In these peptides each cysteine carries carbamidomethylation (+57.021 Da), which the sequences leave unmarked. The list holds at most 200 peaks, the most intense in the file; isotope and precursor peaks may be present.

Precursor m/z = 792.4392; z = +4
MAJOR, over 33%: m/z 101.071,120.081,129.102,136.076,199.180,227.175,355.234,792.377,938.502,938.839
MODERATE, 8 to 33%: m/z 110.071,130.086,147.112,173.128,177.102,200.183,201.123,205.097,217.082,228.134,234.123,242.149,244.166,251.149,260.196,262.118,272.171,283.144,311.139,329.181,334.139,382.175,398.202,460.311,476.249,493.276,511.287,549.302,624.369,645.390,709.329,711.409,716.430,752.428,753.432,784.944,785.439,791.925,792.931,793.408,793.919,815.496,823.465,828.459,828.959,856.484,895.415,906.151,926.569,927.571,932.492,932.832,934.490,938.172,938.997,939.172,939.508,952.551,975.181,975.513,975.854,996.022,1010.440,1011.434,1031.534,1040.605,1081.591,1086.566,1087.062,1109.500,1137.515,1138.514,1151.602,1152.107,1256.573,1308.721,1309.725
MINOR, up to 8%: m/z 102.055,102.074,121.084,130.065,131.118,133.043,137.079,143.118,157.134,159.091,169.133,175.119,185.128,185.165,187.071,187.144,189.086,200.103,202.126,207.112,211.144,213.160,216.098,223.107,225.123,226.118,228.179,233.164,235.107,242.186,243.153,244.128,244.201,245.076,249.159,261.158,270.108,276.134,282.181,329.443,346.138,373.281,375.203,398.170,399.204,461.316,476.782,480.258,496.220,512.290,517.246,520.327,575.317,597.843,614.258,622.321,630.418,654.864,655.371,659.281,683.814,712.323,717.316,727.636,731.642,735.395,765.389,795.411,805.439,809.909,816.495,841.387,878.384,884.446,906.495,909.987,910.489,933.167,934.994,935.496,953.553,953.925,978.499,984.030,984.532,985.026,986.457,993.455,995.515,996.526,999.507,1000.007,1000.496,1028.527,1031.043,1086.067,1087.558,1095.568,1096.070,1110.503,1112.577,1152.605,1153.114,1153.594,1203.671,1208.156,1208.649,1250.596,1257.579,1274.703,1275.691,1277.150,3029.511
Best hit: LLQPGDKIIQANGYSFINIEHGQAVSLLK
ID confidence: very high
Could also be: -
PTMs: none; Elemental formula: C144H232N38O42; Precursor error: +2.9 ppm; Protein match: Erbin (ERBIN, Q96RT1); Position in protein: 1368-1396; Taxon: Homo sapiens; Order not shown by the fragments: P4-K7, I9-Q10, G22-Q23, A24-V25
Fragment ions:
m/z 101.071: imm. Q
m/z 102.055: imm. E
m/z 102.074: imm. Q+i
m/z 110.071: imm. H
m/z 120.081: imm. F
m/z 121.084: imm. F+i
m/z 129.102: y1-H2O
m/z 130.086: y1-NH3
m/z 136.076: imm. Y
m/z 137.079: imm. Y+i
m/z 147.112: y1
m/z 173.128: internal SL-CO
m/z 187.144: y3^2
m/z 199.180: a2
m/z 200.103: internal QA
m/z 200.183: a2+i
m/z 201.123: internal SL
m/z 202.126: internal SL+i
m/z 207.112: internal SF-CO
m/z 226.118: internal QP
m/z 227.175: b2
m/z 228.134: internal IN
m/z 228.179: b2+i
m/z 233.164: internal FI-CO
m/z 235.107: internal SF
m/z 242.149: internal LQ
m/z 242.186: y2-H2O
m/z 243.153: internal LQ+i
m/z 244.128: internal DK
m/z 260.196: y2
m/z 261.158: internal FI
m/z 270.108: internal PGD
m/z 355.234: b3
m/z 373.281: y3
m/z 375.203: internal FIN
m/z 398.170: internal YSF
m/z 398.202: internal PGDK
m/z 399.204: internal PGDK+i
m/z 460.311: y4
m/z 461.316: y4+i
m/z 476.782: y9^2
m/z 511.287: internal PGDKI
m/z 512.290: internal PGDKI+i
m/z 597.843: y11^2
m/z 624.369: internal PGDKII
m/z 630.418: y6
m/z 654.864: y12^2
m/z 655.371: y12^2+i
m/z 711.409: y13^2
m/z 735.395: b7-NH3
m/z 752.428: b7
m/z 753.432: b7+i
m/z 784.944: y14^2
m/z 785.439: y14^2+i
m/z 815.496: y8
m/z 816.495: y8+i
m/z 828.459: y15^2
m/z 828.959: y15^2+i
m/z 909.987: y16^2
m/z 910.489: y16^2+i
m/z 938.172: y26^3
m/z 938.502: y17^2
m/z 938.997: y17^2+i
m/z 952.551: y9
m/z 953.553: y9+i
m/z 978.499: b18-NH3^2
m/z 995.515: y18^2
m/z 1031.043: y19^2
m/z 1081.591: y10
m/z 1086.067: y20-H2O^2
m/z 1086.566: y20-NH3^2
m/z 1087.062: y20-NH3^2+i
m/z 1087.558: y20-NH3^2+2i
m/z 1151.602: y21^2
m/z 1152.107: y21^2+i
m/z 1152.605: y21^2+2i
m/z 1153.114: y21^2+3i
m/z 1208.156: y22^2
m/z 1208.649: y22^2+i
m/z 1274.703: b12-NH3
m/z 1308.721: y12
m/z 1309.725: y12+i

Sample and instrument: The sample was prepared from Homo sapiens. Recorded for this sample: method: strong cation exchange fractionation; extract: strong cation exchange peptide fraction; fraction: SCX fraction X. Digest: trypsin. Fragment ions were generated by HCD.